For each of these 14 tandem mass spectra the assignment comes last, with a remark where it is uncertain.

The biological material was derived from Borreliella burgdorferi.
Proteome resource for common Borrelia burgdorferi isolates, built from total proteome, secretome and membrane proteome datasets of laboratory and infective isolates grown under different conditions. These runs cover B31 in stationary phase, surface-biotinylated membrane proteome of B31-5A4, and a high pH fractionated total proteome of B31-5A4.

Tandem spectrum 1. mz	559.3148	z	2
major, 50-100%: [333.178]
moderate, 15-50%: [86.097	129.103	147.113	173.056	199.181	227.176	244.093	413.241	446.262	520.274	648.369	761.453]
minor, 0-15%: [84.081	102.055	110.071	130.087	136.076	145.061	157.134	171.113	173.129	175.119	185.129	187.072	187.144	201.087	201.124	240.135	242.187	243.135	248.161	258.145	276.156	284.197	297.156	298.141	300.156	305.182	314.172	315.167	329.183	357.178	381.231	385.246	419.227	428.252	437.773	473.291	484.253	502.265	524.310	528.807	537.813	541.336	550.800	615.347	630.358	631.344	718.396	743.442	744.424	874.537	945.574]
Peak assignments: 147.113: y1, 248.161: y2, 305.182: y3, 419.227: y4, 520.274: y5, 648.369: y6, 761.453: y7, 381.231: y7^2, 874.537: y8, 437.773: y8^2, 945.574: y9, 473.291: y9^2, 129.103: y1-H2O, 130.087: y1-NH3, 502.265: y5-H2O, 630.358: y6-H2O, 631.344: y6-NH3, 743.442: y7-H2O, 744.424: y7-NH3, 84.081: Imm-K-NH3, 86.097: Imm-L/I, 102.055: Imm-E
First choice: (ac)-EAILKTNGTK via the M+1 peak
Probability correct: 0.90
Cleavages seen: 9 of 9

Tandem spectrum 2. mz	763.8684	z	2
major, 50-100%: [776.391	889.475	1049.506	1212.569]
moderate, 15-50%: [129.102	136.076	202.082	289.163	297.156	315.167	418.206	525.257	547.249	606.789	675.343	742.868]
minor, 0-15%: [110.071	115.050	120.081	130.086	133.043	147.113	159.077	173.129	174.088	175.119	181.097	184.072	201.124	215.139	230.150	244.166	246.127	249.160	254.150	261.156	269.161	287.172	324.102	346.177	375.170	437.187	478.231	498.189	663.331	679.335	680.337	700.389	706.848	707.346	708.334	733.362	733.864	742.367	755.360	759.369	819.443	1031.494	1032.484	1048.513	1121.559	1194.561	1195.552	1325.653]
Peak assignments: 175.119: y1, 289.163: y3, 418.206: y4, 547.249: y5, 675.343: y6, 776.391: y7, 889.475: y8, 1049.506: y9, 525.257: y9^2, 1212.569: y10, 606.789: y10^2, 1325.653: y11, 663.331: y11^2, 706.848: y12^2, 759.369: y7-NH3, 1031.494: y9-H2O, 1032.484: y9-NH3, 1194.561: y10-H2O, 1195.552: y10-NH3, 115.050: internal GG, 173.129: internal SI-CO, 201.124: internal SI, 215.139: internal LT, 230.150: internal TK, 324.102: internal YC(cam), 375.170: internal C(cam)LT, 437.187: internal IYC(cam), 133.043: Imm-C(cam), 136.076: Imm-Y, 707.346: y12^2 isotope
First choice: (ac)-ASIYC(cam)LTKEEGGR via the M+1 peak
Probability correct: 0.99
Cleavages seen: 11 of 12

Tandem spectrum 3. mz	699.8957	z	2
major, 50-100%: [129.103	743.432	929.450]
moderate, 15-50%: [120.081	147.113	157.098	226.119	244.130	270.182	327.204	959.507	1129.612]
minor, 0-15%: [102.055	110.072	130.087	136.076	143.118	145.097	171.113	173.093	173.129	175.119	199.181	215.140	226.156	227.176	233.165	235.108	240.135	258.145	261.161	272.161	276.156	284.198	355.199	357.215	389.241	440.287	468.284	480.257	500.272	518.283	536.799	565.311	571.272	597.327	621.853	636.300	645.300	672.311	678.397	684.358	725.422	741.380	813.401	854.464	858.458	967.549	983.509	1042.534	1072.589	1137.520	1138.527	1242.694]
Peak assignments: 147.113: y1, 276.156: y2, 389.241: y3, 518.283: y4, 743.432: y6, 858.458: y7, 959.507: y8, 480.257: y8^2, 1072.589: y9, 536.799: y9^2, 1129.612: y10, 565.311: y10^2, 1242.694: y11, 621.853: y11^2, 129.103: y1-H2O, 130.087: y1-NH3, 258.145: y2-H2O, 500.272: y4-H2O, 725.422: y6-H2O, 272.161: internal GIT, 284.198: internal LGI, 355.199: internal PKE, 468.284: internal PKEI, 597.327: internal PKEIE, 102.055: Imm-E
First choice: (ac)-LLGITDPKEIEK via the M+1 peak
Probability correct: 0.90
Cleavages seen: 10 of 11

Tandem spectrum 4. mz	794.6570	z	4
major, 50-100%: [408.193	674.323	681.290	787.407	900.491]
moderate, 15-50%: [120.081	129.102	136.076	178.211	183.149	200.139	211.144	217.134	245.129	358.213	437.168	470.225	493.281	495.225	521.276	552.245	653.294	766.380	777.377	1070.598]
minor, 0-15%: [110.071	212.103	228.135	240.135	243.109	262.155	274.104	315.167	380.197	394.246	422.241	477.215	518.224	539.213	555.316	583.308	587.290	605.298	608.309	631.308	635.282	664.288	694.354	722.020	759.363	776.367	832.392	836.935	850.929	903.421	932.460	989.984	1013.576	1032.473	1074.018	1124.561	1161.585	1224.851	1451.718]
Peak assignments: none
First choice: not identified

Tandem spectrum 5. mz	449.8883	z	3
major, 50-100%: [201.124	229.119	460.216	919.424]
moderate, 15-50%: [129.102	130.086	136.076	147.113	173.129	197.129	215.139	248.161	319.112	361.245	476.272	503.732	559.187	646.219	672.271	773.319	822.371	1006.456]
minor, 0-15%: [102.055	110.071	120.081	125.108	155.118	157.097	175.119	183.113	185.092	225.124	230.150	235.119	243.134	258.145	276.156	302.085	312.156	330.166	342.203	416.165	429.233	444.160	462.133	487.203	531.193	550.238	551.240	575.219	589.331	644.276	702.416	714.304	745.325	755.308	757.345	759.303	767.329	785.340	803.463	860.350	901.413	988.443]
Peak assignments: 147.113: y1, 919.424: y7, 460.216: y7^2, 1006.456: y8, 503.732: y8^2, 229.119: b2, 342.203: b3, 429.233: b4, 988.443: b8, 129.102: y1-H2O, 130.086: y1-NH3, 672.271: y5-H2O, 773.319: y6-H2O, 901.413: y7-H2O, 201.124: a2, 230.150: internal KT, 136.076: Imm-Y
First choice: LN(deam)ISKTSY(ph)VNK
Probability correct: 0.85
Precursor error: -3.9 ppm | Cleavages seen: 5 of 10

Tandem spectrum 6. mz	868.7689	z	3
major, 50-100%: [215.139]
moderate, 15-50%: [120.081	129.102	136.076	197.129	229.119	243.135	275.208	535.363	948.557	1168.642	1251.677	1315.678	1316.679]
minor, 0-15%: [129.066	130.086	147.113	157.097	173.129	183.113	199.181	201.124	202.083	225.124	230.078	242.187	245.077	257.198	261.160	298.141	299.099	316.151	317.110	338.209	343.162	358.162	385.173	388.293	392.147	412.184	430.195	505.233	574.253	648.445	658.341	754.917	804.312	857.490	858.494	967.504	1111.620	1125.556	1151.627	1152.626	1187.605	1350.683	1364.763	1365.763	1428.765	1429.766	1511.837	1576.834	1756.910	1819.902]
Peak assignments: 147.113: y1, 275.208: y2, 388.293: y3, 535.363: y4, 648.445: y5, 948.557: y8, 1111.620: y9, 1168.642: y10, 1315.678: y11, 658.341: y11^2, 1428.765: y12, 1819.902: y15, 243.135: b2, 129.102: y1-H2O, 130.086: y1-NH3, 257.198: y2-H2O, 1251.677: y11-CH4SO, 1364.763: y12-CH4SO, 1511.837: y13-CH4SO, 225.124: b2-H2O, 338.209: b3-H2O, 215.139: a2, 173.129: internal SI-CO, 183.113: internal SI-H2O, 201.124: internal SI, 202.083: internal NS, 229.119: internal ID, 230.078: internal DN, 242.187: internal IK, 245.077: internal DE, 261.160: internal FI, 298.141: internal SID-H2O, 299.099: internal DNS-H2O, 316.151: internal SID, 317.110: internal DNS, 343.162: internal IDN, 358.162: internal IDE, 392.147: internal DEF, 430.195: internal IDNS, 505.233: internal IDEF, 120.081: Imm-F, 136.076: Imm-Y, 1316.679: y11 isotope, 1365.763: y12-CH4SO isotope, 1429.766: y12 isotope
First choice: EIIDNSIDEFIM(ox)GYGNEIFIKK
Probability correct: 0.99
Precursor error: +0.8 ppm | Cleavages seen: 12 of 21

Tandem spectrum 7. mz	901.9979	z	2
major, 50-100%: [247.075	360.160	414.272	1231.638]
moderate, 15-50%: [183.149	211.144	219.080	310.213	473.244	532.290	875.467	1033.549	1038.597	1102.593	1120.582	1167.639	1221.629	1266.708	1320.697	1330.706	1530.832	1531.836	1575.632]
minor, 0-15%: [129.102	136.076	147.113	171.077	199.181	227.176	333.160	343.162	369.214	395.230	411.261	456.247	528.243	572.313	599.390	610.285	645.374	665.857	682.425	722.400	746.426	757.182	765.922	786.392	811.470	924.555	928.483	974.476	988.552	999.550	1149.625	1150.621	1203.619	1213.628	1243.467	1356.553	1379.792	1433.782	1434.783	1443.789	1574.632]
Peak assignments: none
First choice: unidentified

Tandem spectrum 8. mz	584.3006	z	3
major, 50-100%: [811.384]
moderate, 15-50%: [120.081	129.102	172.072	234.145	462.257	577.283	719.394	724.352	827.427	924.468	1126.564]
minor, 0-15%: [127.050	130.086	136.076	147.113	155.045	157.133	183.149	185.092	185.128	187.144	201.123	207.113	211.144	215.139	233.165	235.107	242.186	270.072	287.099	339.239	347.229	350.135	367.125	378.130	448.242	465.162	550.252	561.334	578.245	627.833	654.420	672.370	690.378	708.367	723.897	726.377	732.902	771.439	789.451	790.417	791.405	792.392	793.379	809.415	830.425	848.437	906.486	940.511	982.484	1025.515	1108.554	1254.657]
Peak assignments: none
First choice: unknown

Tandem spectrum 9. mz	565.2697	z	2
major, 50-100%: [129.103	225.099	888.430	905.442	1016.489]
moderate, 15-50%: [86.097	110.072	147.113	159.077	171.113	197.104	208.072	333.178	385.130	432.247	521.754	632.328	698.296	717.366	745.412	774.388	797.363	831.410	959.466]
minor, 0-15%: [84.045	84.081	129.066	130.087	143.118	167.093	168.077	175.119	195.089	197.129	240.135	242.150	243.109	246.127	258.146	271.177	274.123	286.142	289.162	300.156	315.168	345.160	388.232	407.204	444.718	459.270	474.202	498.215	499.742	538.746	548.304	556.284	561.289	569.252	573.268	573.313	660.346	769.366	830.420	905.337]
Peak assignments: none
First choice: no confident match

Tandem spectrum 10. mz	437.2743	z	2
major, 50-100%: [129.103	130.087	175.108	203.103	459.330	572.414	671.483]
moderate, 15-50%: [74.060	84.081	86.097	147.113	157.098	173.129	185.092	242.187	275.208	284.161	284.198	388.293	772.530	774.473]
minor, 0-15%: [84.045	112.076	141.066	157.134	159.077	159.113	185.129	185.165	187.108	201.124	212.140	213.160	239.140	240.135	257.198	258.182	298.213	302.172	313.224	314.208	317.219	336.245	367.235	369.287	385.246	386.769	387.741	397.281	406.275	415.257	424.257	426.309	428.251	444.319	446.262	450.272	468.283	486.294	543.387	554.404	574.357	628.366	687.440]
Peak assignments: 147.113: y1, 275.208: y2, 459.330: y4, 572.414: y5, 671.483: y6, 336.245: y6^2, 129.103: y1-H2O, 130.087: y1-NH3, 257.198: y2-H2O, 258.182: y2-NH3, 385.246: y7-NH3^2, 298.213: internal IIA, 313.224: internal IAK, 397.281: internal VIIA, 426.309: internal IIAK, 84.081: Imm-K-NH3, 86.097: Imm-L/I
First choice: SN(deam)VIIAKK
Probability correct: 0.95
Precursor error: +1.1 ppm | Cleavages seen: 5 of 7

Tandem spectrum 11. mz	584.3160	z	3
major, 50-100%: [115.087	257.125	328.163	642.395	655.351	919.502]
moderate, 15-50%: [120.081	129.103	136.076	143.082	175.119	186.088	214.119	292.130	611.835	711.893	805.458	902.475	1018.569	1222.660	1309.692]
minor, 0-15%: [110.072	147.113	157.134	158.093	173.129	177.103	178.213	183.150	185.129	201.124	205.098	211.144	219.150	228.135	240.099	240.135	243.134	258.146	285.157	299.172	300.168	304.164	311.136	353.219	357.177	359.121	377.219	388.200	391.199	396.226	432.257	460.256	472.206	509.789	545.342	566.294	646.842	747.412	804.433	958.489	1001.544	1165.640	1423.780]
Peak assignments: 175.119: y1, 304.164: y2, 432.257: y3, 545.342: y4, 642.395: y5, 805.458: y6, 919.502: y7, 460.256: y7^2, 1018.569: y8, 509.789: y8^2, 1165.640: y9, 1222.660: y10, 611.835: y10^2, 1309.692: y11, 655.351: y11^2, 711.893: y12^2, 747.412: y13^2, 158.093: y1-NH3, 902.475: y7-NH3, 1001.544: y8-NH3, 646.842: y11-NH3^2, 157.134: internal AI-CO, 173.129: internal IS-CO, 177.103: internal GF-CO, 183.150: internal PL-CO, 185.129: internal AI, 201.124: internal IS, 205.098: internal GF, 211.144: internal PL, 214.119: internal VN, 240.135: internal KE-H2O, 258.146: internal KE, 292.130: internal SGF, 391.199: internal SGFV, 120.081: Imm-F, 136.076: Imm-Y
First choice: (ac)-VN(deam)AISGFVNYPLKER via the M+1 peak
Probability correct: 0.45
Could also be: (ac)-VNAISGFVNYPLKER via the M+2 peak 0.40
A deamidated peptide is hard to tell from a heavier isotope of the unmodified one.

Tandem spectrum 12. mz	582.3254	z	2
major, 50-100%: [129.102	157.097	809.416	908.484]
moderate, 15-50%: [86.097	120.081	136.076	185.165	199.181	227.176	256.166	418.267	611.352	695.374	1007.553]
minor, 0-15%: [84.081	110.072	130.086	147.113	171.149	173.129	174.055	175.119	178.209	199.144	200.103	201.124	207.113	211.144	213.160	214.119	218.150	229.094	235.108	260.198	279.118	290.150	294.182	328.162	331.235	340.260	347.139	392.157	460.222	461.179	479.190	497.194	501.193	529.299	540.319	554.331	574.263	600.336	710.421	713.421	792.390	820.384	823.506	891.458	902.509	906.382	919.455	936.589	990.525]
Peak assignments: 147.113: y1, 218.150: y2, 331.235: y3, 418.267: y4, 695.374: y6, 809.416: y7, 908.484: y8, 1007.553: y9, 129.102: y1-H2O, 130.086: y1-NH3, 201.124: y2-NH3, 792.390: y7-NH3, 891.458: y8-NH3, 990.525: y9-NH3, 227.176: a2, 171.149: internal VV-CO, 199.144: internal VV, 214.119: internal VN, 229.094: internal NN, 328.162: internal VNN, 392.157: internal NNY, 479.190: internal NNYS, 84.081: Imm-K-NH3, 86.097: Imm-L/I, 136.076: Imm-Y
First choice: (ac)-IVVNNYSLAK via the M+1 peak
Probability correct: 0.99
Cleavages seen: 8 of 9

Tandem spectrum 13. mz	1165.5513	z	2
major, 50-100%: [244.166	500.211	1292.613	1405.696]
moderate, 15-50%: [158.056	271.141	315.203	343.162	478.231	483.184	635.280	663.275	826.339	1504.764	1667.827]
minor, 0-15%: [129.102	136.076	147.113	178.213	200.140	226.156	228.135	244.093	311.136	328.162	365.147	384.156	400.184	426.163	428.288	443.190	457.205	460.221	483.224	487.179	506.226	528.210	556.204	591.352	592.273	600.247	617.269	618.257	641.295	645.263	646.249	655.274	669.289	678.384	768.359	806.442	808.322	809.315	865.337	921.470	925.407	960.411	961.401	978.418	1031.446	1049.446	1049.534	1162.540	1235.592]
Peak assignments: 147.113: y1, 244.166: y2, 315.203: y3, 428.288: y4, 591.352: y5, 678.384: y6, 806.442: y7, 921.470: y8, 1049.534: y9, 1235.592: y11, 1292.613: y12, 1405.696: y13, 1504.764: y14, 1667.827: y15, 826.339: b7, 925.407: b8, 129.102: y1-H2O, 226.156: y2-H2O, 808.322: b7-H2O, 244.093: internal DQ, 343.162: internal LGDG, 384.156: internal GYY, 483.224: internal GYYV, 487.179: internal DQDQ, 136.076: Imm-Y
First choice: (ac)-N(deam)LGDGYYVIGADQDQSYLAPK
Probability correct: 0.99
Precursor error: +5.6 ppm | Cleavages seen: 14 of 20

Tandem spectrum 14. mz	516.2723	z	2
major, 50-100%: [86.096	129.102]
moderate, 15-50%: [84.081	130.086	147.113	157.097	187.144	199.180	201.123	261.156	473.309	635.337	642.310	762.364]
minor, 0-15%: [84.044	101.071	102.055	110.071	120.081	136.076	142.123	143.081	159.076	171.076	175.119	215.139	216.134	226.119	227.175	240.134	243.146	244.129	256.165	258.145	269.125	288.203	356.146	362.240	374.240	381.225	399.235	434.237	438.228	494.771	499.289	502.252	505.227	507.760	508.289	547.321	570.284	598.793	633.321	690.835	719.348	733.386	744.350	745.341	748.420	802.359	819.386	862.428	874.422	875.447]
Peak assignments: 147.113: y1, 261.156: y2, 505.227: y4, 633.321: y5, 762.364: y6, 875.447: y7, 438.228: y7^2, 129.102: y1-H2O, 130.086: y1-NH3, 243.146: y2-H2O, 244.129: y2-NH3, 744.350: y6-H2O, 745.341: y6-NH3, 84.044: Imm-E-H2O, 84.081: Imm-K-NH3, 86.096: Imm-L/I, 102.055: Imm-E
First choice: (ac)-LIEKEDNK via the M+1 peak
Probability correct: 0.90
Cleavages seen: 6 of 7